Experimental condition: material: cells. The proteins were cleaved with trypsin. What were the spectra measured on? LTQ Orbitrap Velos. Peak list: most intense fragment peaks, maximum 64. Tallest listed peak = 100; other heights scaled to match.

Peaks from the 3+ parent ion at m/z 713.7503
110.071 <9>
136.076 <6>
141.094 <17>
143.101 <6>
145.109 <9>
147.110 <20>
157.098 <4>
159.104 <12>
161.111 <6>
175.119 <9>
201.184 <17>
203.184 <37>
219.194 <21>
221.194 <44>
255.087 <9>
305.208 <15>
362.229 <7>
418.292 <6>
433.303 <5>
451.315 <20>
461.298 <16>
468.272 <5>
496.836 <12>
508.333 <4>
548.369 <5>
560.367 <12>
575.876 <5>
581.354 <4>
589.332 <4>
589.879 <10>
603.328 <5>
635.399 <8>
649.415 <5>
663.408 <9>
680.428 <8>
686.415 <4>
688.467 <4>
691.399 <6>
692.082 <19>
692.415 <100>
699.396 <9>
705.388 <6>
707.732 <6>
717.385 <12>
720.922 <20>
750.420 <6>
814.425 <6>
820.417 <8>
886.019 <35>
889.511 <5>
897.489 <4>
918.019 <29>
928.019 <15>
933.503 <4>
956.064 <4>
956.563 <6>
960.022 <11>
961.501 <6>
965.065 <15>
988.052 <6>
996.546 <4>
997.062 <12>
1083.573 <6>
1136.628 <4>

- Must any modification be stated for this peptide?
  Affirmative: an iTRAQ 8-plex tag on the N-terminus, an iTRAQ 8-plex tag on K4, oxidation on M9 and an iTRAQ 8-plex tag on K10.

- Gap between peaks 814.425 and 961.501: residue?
  Observed difference: 147.076. Matching residue: phenylalanine (F). Residue mass: 147.068.

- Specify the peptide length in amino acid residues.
  Peptide length = 10 residues.

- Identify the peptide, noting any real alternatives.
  {"[iTRAQ8plex]-GVVK[iTRAQ8plex]WFDTM[Oxidation]K[iTRAQ8plex]": 0.99}

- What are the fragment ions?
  {"692.42": "parent-CH4SO^3", "720.92": "b_7^2", "451.32": "y_1", "461.30": "b_2", "305.21": "cleaved tag", "560.37": "b_3", "496.84": "b_4^2", "589.88": "b_5^2", "699.40": "y_3", "663.41": "b_6^2", "635.40": "y_3-CH4SO", "362.23": "b_1", "1083.57": "y_6-CH4SO", "814.43": "y_4", "961.50": "y_5", "750.42": "y_4-CH4SO", "433.30": "a_2", "889.51": "y_9^2", "581.35": "b_5-NH3^2", "897.49": "y_5-CH4SO"}

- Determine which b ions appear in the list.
  b1, b2, b3, b4, b5, b6 and b7.

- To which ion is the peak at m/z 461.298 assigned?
  m/z 461.298, ion b_2, the first 2 residues (GV), charge 1+.

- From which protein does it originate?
  CSD domain-containing protein (PTTT1_LOCUS41970, A0A8J9X8C8), residues 8 to 17.

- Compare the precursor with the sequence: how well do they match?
  The computed m/z is 713.7515; the error is therefore -1.7 ppm.